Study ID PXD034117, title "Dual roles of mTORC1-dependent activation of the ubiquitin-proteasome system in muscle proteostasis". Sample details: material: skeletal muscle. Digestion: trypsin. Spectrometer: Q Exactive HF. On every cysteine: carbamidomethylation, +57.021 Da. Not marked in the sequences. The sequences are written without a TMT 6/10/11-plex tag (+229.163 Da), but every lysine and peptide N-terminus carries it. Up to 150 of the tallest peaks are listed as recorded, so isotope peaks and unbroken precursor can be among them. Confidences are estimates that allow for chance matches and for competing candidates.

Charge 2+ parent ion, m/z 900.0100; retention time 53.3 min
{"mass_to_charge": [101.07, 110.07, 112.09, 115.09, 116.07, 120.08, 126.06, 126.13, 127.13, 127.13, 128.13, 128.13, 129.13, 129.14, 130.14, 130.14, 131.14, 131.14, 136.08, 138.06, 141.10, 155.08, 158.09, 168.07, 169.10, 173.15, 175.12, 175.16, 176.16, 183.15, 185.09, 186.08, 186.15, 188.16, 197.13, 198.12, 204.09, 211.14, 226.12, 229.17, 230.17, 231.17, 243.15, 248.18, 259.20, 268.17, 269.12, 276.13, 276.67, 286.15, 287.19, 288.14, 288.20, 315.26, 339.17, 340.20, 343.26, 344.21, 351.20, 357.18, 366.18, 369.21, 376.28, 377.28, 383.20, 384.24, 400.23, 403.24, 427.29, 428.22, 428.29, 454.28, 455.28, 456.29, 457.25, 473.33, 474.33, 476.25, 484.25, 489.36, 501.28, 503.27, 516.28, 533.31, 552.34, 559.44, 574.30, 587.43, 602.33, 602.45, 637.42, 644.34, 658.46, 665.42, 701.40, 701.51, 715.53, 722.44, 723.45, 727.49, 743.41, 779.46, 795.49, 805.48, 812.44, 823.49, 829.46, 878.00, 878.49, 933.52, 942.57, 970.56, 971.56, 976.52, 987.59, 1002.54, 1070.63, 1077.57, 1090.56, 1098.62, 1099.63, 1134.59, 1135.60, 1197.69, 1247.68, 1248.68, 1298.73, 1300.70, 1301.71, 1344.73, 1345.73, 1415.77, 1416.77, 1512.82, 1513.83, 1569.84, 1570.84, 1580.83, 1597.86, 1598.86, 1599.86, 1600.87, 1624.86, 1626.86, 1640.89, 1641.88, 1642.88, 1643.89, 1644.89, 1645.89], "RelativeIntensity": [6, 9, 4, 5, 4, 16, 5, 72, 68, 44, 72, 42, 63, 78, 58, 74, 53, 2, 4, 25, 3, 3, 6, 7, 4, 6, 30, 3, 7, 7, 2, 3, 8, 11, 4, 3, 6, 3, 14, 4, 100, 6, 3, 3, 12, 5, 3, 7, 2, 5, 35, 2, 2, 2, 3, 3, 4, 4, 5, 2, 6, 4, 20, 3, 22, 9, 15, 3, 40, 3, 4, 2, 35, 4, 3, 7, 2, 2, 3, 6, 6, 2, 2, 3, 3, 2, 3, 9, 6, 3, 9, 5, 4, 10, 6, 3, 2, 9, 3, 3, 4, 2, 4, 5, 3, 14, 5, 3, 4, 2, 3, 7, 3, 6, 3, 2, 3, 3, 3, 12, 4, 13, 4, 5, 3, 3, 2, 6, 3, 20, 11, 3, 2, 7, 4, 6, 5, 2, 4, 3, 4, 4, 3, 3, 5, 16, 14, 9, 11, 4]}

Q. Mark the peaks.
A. y1 175.12; y3 400.23; y4 501.28; y5 602.33; y6 701.40; y7 829.46; y8 976.52; y9 1077.57; y10 1134.59; y11 1247.68; y12 1344.73; y13 1415.77; y14 1512.82; b1 287.19; b2 384.24; b3 455.28; b4 552.34; b5 665.42; b6 722.44; b7 823.49; b8 970.56; b9 1098.62; b10 1197.69; b11 1298.73; y1-NH3 158.09; y2-NH3 286.15; y3-NH3 383.20; y4-NH3 484.25; b7-H2O 805.48; a1 259.20; a3 427.29; a5 637.42; a7 795.49; a8 942.57; int PA-CO 141.10; int PA 169.10; int PL-CO 183.15; int PQ-CO 198.12; int PL 211.14; int PQ 226.12; int PLG 268.17; int FQ 276.13; int PLGT 369.21; int TTPQ 428.22; int TFQV 476.25; int PLGTF 516.28; int PLGTFQ 644.34; immonium Q 101.07; immonium R-NH3 112.09; immonium F 120.08; whole tag 230.17; reporter ion 126.13; reporter ion 127.13; reporter ion 127.13; reporter ion 128.13; reporter ion 128.13; reporter ion 129.13; reporter ion 129.14; reporter ion 130.14; reporter ion 130.14; reporter ion 131.14; reporter ion 131.14; whole tag isotope 231.17; b1 isotope 288.20; a3 isotope 428.29; b3 isotope 456.29; b6 isotope 723.45; b8 isotope 971.56; b9 isotope 1099.63; y10 isotope 1135.60; y11 isotope 1248.68; y12 isotope 1345.73; y13 isotope 1416.77; y14 isotope 1513.83

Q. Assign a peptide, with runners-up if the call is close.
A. GPAPLGTFQVTTPQR (confidence 0.99)

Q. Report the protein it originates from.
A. Delta(14)-sterol reductase LBR (Lbr, Q3U9G9), residues 201 to 215.

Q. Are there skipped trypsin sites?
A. Zero missed sites.

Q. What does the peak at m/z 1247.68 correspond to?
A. Peak m/z 1247.68 -> y11: the last 11 residues (LGTFQVTTPQR), charge 1+.

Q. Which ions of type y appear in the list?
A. y1, y3, y4, y5, y6, y7, y8, y9, y10, y11, y12, y13 and y14.